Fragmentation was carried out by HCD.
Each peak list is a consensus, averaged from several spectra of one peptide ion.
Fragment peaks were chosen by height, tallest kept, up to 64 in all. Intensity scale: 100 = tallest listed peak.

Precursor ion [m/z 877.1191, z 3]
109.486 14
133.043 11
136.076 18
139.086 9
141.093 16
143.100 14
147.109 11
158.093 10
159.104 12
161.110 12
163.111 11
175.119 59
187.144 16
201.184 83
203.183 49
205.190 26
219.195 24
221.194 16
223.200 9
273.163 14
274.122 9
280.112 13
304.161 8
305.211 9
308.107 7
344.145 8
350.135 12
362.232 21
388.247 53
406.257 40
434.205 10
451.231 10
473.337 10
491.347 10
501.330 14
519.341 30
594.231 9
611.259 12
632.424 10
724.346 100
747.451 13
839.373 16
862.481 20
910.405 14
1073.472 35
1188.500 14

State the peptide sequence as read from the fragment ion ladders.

Precursor record: m/z 877.1191 | charge 3+ | neutral mass 2628.335 Da.

y series (read from the C-terminus; start 19.018, water plus a proton):
y1 175.119: +156.101 = R
y2 304.161: +129.042 = E
y3 451.231: +147.070 = F
y(n) 611.259: +160.028 = possibly C + G
y(n) 724.346: +113.087 = L/I
y(n) 839.373: +115.027 = D
y(n) 910.405: +71.032 = A
y(n) 1073.472: +163.067 = Y
y(n) 1188.500: +115.028 = D
End of the y ladder to MH+: 1440.84 = residues left unassigned

b ions read from the N-terminal end; the starting point is a proton (1.007):
b1 406.257: +405.250 = T with the terminal +304.21
b2 519.341: +113.084 = L/I
b3 632.424: +113.083 = L/I
b4 747.451: +115.027 = D
b5 862.481: +115.030 = D

The complement of y 1188.500 lies 579.37 from b 862.481: possibly F + K(+304.21)

From these steps alone: (itraq8)-TLLDD[579.37 Da]DYADL[160.028 Da]FER. Any L could be I.

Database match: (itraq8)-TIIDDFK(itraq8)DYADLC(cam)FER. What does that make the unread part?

The gap of 579.37 is FK(itraq8), calculated 579.369.
The gap of 160.028 is C(cam), calculated 160.031.
Total: 2628.336 Da calculated, 2628.335 Da from the precursor.

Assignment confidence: near certain, 99%
Peak assignments:
175.119 → y1
304.161 → y2
451.231 → y3
611.259 → y4
724.346 → y5
839.373 → y6
910.405 → y7
1073.472 → y8
1188.500 → y9
406.257 → b1
519.341 → b2
632.424 → b3
747.451 → b4
862.481 → b5
158.093 → y1-NH3
434.205 → y3-NH3
594.231 → y4-NH3
501.330 → b2-H2O
491.347 → a2
274.122 → internal LC(cam)
280.112 → internal C(cam)F-CO
308.107 → internal C(cam)F
344.145 → internal IDD
350.135 → internal DYA
133.043 → immonium C(cam)
136.076 → immonium Y
305.211 → intact tag